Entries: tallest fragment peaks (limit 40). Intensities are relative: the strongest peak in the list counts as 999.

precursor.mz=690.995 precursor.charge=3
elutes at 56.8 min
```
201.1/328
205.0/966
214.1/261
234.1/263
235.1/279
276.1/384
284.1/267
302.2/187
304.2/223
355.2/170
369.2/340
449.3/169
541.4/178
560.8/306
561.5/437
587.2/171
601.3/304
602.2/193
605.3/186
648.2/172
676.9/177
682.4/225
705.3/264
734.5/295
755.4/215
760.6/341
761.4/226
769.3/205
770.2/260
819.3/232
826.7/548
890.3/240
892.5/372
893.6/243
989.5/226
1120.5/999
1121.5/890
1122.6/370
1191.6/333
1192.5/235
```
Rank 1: GM(+15.99)VDSVFQAPMGTGTHHAVL - 99%
Share of listed intensity explained: 52%
Cleavages seen: 9 of 19
Neutral mass: 2069.963 Da
Identified fragments: 205.0 = b2 | 276.1 = a3 | 284.1 = y3-H2O | 302.2 = y3 | 304.2 = b3 | 560.8 = y11^2 | 587.2 = b6-H2O or y12-H2O^2 | 605.3 = b6 | 734.5 = y7 | 826.7 = y16^2 | 892.5 = y9 | 893.6 = y9 13C | 1120.5 = y11 | 1121.5 = y11 13C | 1191.6 = y12 | 1192.5 = y12 13C

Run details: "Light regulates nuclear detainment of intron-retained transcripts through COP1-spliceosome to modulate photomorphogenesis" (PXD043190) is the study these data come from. Sample organism: Arabidopsis thaliana. Experimental condition: genotype: DCS5 overexpression (YFP tag); treatment: immunoprecipitation bait DCS5 (YFP tag). Protease: trypsin. Mass spectrometer Orbitrap Fusion, fragmentation HCD. Fragment tolerance: 0.5 m/z.